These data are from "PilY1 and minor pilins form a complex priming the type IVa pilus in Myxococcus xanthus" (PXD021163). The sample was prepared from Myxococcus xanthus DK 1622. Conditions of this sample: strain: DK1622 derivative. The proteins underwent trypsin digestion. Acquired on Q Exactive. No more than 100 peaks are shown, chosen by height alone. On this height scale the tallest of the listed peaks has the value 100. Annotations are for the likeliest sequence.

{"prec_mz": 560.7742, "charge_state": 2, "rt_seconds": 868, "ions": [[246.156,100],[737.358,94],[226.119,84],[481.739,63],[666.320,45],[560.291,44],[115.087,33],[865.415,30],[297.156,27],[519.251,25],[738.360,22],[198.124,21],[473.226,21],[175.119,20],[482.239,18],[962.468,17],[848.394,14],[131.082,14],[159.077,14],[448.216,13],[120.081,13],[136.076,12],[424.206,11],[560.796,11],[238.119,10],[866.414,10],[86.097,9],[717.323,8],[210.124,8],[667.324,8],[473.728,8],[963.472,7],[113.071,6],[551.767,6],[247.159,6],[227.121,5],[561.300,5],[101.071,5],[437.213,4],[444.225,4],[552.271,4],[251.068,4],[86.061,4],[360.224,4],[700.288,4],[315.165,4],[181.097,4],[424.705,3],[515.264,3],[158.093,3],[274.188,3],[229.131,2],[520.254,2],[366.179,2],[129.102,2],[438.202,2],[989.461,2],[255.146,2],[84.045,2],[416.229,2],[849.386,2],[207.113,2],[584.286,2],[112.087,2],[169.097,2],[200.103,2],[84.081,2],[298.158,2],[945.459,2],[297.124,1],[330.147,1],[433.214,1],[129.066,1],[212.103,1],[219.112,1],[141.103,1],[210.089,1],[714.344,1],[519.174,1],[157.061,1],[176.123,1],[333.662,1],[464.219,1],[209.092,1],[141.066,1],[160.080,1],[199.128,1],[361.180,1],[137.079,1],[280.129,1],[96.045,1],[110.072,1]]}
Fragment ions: 246.156 y2 | 737.358 y7 | 226.119 int PQ | 481.739 y9^2+ | 666.320 y6 | 865.415 y8 | 297.156 int PQA | 519.251 y5 | 738.360 y7 iso1 | 198.124 int PQ-CO | 473.226 y9-NH3^2+ | 175.119 y1 | 482.239 y9^2+ iso1 | 962.468 y9 | 848.394 y8-NH3 | 131.082 a2 | 159.077 b2 | 448.216 y4 | 120.081 immonium F | 424.206 y8-H2O^2+ | 238.119 b3-H2O | 866.414 y8 iso1 | 667.324 y6 iso1 | 473.728 y9-NH3^2+ iso1 | 963.472 y9 iso1 | 551.767 p-H2O^2+ | 247.159 y2 iso1 | 227.121 int PQ iso1 | 101.071 immonium Q | 437.213 b5-H2O | 444.225 int PQAF | 552.271 p-H2O^2+ iso1 | 424.705 y8-H2O^2+ iso1 | 515.264 int PQAFA | 158.093 y1-NH3 | 229.131 y2-NH3 | 520.254 y5 iso1 | 366.179 b4-H2O | 438.202 b5-NH3 | 84.045 immonium Q-NH3 | 584.286 b6-H2O | 112.087 immonium R-NH3 | 200.103 int QA | 298.158 int PQA iso1 | 433.214 y8^2+ | 219.112 int AF | 176.123 y1 iso1 | 333.662 y6^2+ | 141.066 b2-H2O | 160.080 b2 iso1 | 199.128 int PQ-CO iso1 | 361.180 y3
Proposed peptide: GTPQAFASDAR
Confidence in the match: confident
Chemical formula: C47H73N15O17; Precursor error: +2.6 ppm; Share of listed intensity explained: 80%; Cleavages seen: 9 of 10; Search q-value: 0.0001; Protein match: DUF924 domain-containing protein (MXAN_0640, Q1DEL5); Protein's organism: Myxococcus xanthus; Stretches of unproven order: G1-T2